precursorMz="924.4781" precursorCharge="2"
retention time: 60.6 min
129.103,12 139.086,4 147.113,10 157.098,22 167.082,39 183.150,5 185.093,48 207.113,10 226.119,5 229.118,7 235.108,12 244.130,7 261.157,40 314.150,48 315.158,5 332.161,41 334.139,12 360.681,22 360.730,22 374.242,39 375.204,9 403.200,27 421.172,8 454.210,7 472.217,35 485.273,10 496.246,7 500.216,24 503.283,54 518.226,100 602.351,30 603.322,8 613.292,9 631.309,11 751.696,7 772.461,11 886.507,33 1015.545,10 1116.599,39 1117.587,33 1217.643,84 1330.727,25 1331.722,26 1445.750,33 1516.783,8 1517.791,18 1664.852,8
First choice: PSFADLTTENGLVELNK
Confidence: 99%
Modified residues: none; Molecular formula: C81H130N20O29; Monoisotopic mass: 1846.9313 Da; Error: +5.6 ppm; Backbone bonds with an ion: 14 of 16; Protein: Elongation factor 1-beta (efa1B, Q9GRF8); Species: Dictyostelium discoideum
Peaks accounted for:
  147.113 y1
  261.157 y2
  374.242 y3
  503.283 y4
  602.351 y5
  772.461 y7
  886.507 y8
  1015.545 y9
  1116.599 y10
  1217.643 y11
  1330.727 y12
  1445.750 y13
  1516.783 y14
  185.093 b2
  332.161 b3
  403.200 b4
  518.226 b5
  631.309 b6
  129.103 y1-H2O
  244.130 y2-NH3
  485.273 y4-H2O
  167.082 b2-H2O
  314.150 b3-H2O
  500.216 b5-H2O
  613.292 b6-H2O
  157.098 a2
  375.204 a4
  207.113 int(SF-CO)
  229.118 int(DL)
  235.108 int(SF)
  334.139 int(FAD)
  421.172 int(SFAD)
  1331.722 y12 iso1

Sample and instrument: Organism(s): Dictyostelium discoideum. Digestion was done with trypsin. MS/MS on Q Exactive, fragmentation by HCD.